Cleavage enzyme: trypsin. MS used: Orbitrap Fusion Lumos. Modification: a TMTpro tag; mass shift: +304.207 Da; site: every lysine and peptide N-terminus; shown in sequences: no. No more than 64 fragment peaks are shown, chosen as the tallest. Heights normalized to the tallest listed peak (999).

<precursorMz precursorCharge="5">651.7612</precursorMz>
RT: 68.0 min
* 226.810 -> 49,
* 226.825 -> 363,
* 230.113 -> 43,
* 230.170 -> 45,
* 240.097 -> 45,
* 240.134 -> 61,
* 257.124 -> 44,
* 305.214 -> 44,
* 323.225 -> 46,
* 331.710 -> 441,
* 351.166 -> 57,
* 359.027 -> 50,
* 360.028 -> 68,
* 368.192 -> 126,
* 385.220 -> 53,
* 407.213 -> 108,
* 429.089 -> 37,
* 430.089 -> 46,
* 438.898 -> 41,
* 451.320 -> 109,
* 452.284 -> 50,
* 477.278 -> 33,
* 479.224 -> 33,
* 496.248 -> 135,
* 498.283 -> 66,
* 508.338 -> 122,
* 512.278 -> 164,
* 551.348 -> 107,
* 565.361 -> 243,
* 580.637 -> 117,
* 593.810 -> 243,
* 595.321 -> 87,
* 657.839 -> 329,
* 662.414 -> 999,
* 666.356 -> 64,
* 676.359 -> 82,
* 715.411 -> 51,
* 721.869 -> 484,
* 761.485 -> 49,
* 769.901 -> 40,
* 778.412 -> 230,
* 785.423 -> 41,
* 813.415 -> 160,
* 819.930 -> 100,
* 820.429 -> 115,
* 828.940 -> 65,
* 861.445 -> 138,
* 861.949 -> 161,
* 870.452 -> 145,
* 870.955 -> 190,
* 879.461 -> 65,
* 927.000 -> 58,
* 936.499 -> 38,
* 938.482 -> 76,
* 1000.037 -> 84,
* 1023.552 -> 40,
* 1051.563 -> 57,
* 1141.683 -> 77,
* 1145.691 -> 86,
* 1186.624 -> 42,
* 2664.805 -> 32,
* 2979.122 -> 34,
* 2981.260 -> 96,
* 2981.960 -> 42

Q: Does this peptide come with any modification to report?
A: No, none to report.

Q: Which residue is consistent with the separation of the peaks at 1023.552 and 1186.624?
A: The gap is 163.072, which matches tyrosine (Y), residue mass 163.063.

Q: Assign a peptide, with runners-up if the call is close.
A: GEGQHPLYQQLTTLQPAAQQVPGGK (confidence 0.99)

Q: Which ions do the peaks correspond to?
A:
* 451.320 = y1
* 508.338 = y2
* 565.361 = y3
* 662.414 = y4
* 331.710 = y4 2+
* 761.485 = y5
* 676.359 = b4
* 813.415 = b5
* 407.213 = b5 2+
* 1023.552 = b7
* 512.278 = b7 2+
* 1186.624 = b8
* 593.810 = b8 2+
* 657.839 = b9 2+
* 721.869 = b10 2+
* 778.412 = b11 2+
* 828.940 = b12 2+
* 879.461 = b13 2+
* 1000.037 = b15 2+
* 769.901 = b11-NH3 2+
* 819.930 = b12-H2O 2+
* 820.429 = b12-NH3 2+
* 870.452 = b13-H2O 2+
* 870.955 = b13-NH3 2+
* 927.000 = b14-H2O 2+
* 785.423 = a5
* 240.134 = int(PAA)
* 257.124 = int(QQ)
* 368.192 = int(QPAA)
* 496.248 = int(PAAQQ)
* 595.321 = int(PAAQQV)
* 305.214 = cleaved tag

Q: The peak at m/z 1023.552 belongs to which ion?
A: The peak at m/z 1023.552 is b7: the first 7 residues (GEGQHPL), charge 1+.

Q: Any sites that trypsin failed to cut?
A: Zero missed sites.

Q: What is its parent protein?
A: Glutathione peroxidase (btuE, Q6MQX6), residues 100 to 124.